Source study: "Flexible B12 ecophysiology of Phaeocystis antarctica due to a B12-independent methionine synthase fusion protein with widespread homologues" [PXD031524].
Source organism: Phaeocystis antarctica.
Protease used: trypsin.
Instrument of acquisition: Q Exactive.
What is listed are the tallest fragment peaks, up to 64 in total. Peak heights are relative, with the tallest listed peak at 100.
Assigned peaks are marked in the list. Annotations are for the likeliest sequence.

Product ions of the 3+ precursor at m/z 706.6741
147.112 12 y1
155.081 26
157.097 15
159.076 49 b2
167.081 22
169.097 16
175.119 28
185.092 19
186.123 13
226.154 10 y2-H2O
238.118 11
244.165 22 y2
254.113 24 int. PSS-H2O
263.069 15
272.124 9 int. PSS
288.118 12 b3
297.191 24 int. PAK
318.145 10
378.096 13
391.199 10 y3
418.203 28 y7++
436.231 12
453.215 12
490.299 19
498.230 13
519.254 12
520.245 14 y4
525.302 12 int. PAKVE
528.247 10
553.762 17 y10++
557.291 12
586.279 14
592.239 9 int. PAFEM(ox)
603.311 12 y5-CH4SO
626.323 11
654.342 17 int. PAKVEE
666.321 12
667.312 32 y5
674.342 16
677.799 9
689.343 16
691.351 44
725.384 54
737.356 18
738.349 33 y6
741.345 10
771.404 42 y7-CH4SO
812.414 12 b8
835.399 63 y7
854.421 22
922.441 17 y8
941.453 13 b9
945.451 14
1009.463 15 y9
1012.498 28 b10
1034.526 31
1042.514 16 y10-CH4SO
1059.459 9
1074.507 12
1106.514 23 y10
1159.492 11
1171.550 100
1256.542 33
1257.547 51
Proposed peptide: SAEPAKVEEAPSSPAFEM(ox)PK
Confidence: very strong
Elemental formula: C92H144N22O33S; Calculated monoisotopic mass: 2116.9987 Da; Error: +0.8 ppm; Matched intensity: 43%; Backbone bonds with an ion: 14 of 19; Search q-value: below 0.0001; Order taken from the database: S1-A2, P4-E8